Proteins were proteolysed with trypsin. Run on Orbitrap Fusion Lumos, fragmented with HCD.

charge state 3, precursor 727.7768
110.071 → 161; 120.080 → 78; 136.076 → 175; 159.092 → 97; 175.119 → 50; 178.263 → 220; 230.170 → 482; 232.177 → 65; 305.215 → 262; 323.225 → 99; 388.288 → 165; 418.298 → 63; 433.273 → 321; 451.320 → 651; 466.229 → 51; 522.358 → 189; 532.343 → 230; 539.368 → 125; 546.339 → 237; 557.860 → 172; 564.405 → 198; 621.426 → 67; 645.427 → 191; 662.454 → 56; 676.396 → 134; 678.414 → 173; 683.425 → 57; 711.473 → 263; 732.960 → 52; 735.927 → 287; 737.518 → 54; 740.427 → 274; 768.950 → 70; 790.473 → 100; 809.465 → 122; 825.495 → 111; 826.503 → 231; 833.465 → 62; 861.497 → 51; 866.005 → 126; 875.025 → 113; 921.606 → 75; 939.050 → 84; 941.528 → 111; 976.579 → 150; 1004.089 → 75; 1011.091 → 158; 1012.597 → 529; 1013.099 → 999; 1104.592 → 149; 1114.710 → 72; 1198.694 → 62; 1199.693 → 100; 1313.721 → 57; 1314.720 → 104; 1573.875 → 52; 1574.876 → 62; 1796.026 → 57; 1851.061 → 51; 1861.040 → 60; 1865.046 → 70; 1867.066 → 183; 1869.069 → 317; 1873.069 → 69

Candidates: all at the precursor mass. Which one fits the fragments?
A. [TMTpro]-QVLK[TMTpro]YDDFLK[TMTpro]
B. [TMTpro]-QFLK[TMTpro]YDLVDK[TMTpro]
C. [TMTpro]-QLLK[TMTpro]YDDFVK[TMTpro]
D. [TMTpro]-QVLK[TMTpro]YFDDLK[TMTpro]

Answer: A
Compare the matched b and y ions: 17 for A, 4 for B, 4 for C and 13 for D.

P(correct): 99%
Ions assigned: 451.320 y1 | 564.405 y2 | 711.473 y3 | 826.503 y4 | 941.528 y5 | 1104.592 y6 | 768.950 y7++ | 825.495 y8++ | 875.025 y9++ | 433.273 b1 | 532.343 b2 | 645.427 b3 | 539.368 b4++ | 678.414 b6++ | 735.927 b7++ | 809.465 b8++ | 866.005 b9++ | 120.080 immonium F | 136.076 immonium Y | 305.215 intact tag